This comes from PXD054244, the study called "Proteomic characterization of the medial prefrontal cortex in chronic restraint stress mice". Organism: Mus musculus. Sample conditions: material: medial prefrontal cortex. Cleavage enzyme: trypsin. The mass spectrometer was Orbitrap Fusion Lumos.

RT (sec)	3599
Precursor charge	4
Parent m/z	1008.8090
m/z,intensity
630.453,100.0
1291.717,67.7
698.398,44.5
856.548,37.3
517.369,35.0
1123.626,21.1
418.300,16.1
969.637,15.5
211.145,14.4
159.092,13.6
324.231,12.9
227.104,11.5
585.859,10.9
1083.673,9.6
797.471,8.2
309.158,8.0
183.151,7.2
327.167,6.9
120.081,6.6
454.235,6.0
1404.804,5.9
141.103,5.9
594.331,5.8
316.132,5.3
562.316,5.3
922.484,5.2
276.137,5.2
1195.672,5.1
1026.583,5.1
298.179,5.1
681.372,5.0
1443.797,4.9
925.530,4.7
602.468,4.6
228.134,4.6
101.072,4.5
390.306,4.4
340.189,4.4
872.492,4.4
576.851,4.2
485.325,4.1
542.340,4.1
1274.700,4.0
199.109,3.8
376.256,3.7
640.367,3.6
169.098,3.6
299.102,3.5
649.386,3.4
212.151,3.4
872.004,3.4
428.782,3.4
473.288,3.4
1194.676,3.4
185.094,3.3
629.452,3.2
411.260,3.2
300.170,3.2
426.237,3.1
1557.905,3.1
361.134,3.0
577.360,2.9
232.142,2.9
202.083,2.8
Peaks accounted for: {"y2": 232.142, "y4": 473.288, "y6": 698.398, "y7": 797.471, "y8": 925.530, "y9": 1026.583, "y10": 1123.626, "y10^2": 562.316, "y11": 1194.676, "y12": 1291.717, "y13": 1404.804, "b1": 418.300, "b2": 517.369, "b3": 630.453, "b5": 856.548, "b6": 969.637, "b7": 1083.673, "b11": 1443.797, "y6-NH3": 681.372, "y12-NH3": 1274.700, "a1": 390.306, "internal PA-CO": 141.103, "internal PA": 169.098, "internal LP-CO": 183.151, "internal SP": 185.094, "internal PT": 199.109, "internal NS": 202.083, "internal LP": 211.145, "internal PE": 227.104, "internal LN": 228.134, "internal FQ": 276.137, "internal SPL": 298.179, "internal LW": 300.170, "internal PTQ-H2O": 309.158, "internal WE": 316.132, "internal PLL": 324.231, "internal PTQ": 327.167, "internal LPE": 340.189, "internal SSGE": 361.134, "internal SPLL": 411.260, "internal PTQV": 426.237, "internal PELN": 454.235, "internal PAPTQV": 594.331, "Imm-Q": 101.072, "Imm-F": 120.081, "Imm-W": 159.092, "internal LP M+1": 212.151}
Sequence: (tmtpro)-LVLPELNSSGELWEFQASPLLLPAPTQVPQLQGR
Confidence in the match: 0.99
Calculated mass: 4031.2056 Da
Error: +0.3 ppm
Intensity explained: 88%
Bond coverage: 17 of 33
Protein match: Coiled-coil domain-containing protein 22 (Ccdc22, Q9JIG7)
Location: 169-202
Observed mass: 4031.207 Da
Order taken from the database: P4-E5, S8-E11, L12-L21, P29-Q30, L31-Q32, G33-R34